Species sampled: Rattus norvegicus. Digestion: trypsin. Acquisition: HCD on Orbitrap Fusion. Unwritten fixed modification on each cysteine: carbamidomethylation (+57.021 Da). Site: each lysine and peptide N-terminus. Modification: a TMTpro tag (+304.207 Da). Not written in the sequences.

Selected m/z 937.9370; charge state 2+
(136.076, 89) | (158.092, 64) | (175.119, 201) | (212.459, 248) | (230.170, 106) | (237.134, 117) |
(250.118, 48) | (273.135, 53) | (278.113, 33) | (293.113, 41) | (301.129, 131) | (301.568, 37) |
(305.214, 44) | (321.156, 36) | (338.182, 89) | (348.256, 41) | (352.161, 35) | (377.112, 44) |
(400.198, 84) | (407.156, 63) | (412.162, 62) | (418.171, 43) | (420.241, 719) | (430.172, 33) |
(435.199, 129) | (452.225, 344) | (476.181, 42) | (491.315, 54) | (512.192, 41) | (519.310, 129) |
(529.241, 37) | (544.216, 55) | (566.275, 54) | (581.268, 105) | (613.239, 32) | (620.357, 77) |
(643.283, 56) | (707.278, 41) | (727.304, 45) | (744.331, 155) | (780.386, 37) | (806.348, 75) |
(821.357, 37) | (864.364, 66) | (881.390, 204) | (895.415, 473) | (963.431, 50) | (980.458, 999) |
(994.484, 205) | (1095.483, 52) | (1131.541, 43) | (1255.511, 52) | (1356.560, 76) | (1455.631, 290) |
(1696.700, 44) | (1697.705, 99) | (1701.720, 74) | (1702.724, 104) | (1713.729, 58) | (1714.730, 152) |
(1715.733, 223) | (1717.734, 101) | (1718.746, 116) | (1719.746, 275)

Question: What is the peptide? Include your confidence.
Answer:
#1 DVTCDVHYENYR [firm]

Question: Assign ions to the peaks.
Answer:
136.076 → imm(Y)
158.092 → y_1-NH3
175.119 → y_1
237.134 → internal VH
250.118 → internal NY-CO
273.135 → internal HY-CO
278.113 → internal NY
293.113 → internal YE
301.129 → internal HY
305.214 → whole tag
321.156 → y_2-NH3
338.182 → y_2
352.161 → internal DVH
377.112 → internal TCD
400.198 → internal VHY
407.156 → internal YEN
412.162 → internal HYE-H2O
420.241 → b_1
430.172 → internal HYE
435.199 → y_3-NH3
452.225 → y_3
476.181 → internal VTCD
491.315 → a_2
512.192 → internal CDVH
519.310 → b_2
529.241 → internal VHYE
544.216 → internal HYEN
566.275 → b_7²⁺
581.268 → y_4
620.357 → b_3
727.304 → y_5-NH3
744.331 → y_5
780.386 → b_4
864.364 → y_6-NH3
881.390 → y_6
895.415 → b_5
963.431 → y_7-NH3
980.458 → y_7
994.484 → b_6
1095.483 → y_8
1131.541 → b_7
1255.511 → y_9
1356.560 → y_10
1455.631 → y_11

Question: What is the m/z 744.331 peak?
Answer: mz=744.331; ion=y_5; description=the last 5 residues (YENYR), charge 1+

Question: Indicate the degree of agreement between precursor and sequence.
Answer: Computed m/z 937.9368, giving +0.3 ppm error.

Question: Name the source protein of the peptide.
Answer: Septin-5 (Septin5, Q9JJM9), residues 297 to 308; number of other genes with the same peptide: 1.

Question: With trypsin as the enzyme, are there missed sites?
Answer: No.